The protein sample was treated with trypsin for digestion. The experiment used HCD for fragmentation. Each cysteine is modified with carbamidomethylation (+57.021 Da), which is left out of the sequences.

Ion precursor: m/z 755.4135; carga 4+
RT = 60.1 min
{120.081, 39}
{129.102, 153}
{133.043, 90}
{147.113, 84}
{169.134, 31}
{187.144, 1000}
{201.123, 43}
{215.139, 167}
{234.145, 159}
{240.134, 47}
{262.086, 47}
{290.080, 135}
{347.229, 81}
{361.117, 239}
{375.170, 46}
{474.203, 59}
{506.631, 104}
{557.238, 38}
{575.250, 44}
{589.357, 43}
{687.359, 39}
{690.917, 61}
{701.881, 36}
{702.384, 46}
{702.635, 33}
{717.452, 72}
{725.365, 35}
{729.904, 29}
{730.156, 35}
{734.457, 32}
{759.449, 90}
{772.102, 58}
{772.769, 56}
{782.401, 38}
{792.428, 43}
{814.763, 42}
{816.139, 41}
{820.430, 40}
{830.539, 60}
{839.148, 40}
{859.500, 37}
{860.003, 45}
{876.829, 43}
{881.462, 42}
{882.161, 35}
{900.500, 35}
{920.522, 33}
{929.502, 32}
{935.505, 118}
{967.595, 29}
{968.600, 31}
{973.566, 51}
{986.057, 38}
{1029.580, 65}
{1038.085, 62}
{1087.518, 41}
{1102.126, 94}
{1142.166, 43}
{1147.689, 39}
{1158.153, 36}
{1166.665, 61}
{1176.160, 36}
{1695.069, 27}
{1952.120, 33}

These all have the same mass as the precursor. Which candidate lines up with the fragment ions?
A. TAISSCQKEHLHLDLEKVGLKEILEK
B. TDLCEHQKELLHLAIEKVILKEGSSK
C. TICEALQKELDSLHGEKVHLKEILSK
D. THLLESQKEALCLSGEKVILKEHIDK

TICEALQKELDSLHGEKVHLKEILSK, listed as C.

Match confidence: 99%
Peak labels: 129.10 -> y1-H2O, 133.04 -> imm. C(cam), 147.11 -> y1, 187.14 -> a2, 201.12 -> int SL, 215.14 -> b2, 234.15 -> y2, 262.09 -> int CE-CO, 290.08 -> int CE, 347.23 -> y3, 361.12 -> int CEA, 375.17 -> b3, 474.20 -> int ICEA, 506.63 -> y13³⁺, 557.24 -> b5-H2O, 575.25 -> b5, 589.36 -> y5, 690.92 -> y12²⁺, 701.88 -> y24⁴⁺, 717.45 -> y6, 730.16 -> y25⁴⁺, 759.45 -> y13²⁺, 830.54 -> y7, 839.15 -> y22³⁺, 859.50 -> y15²⁺, 860.00 -> y15²⁺ iso1, 882.16 -> y23³⁺, 935.51 -> y24³⁺, 967.60 -> y8, 968.60 -> y8 iso1, 973.57 -> y17²⁺, 1038.09 -> y18²⁺, 1102.13 -> y19²⁺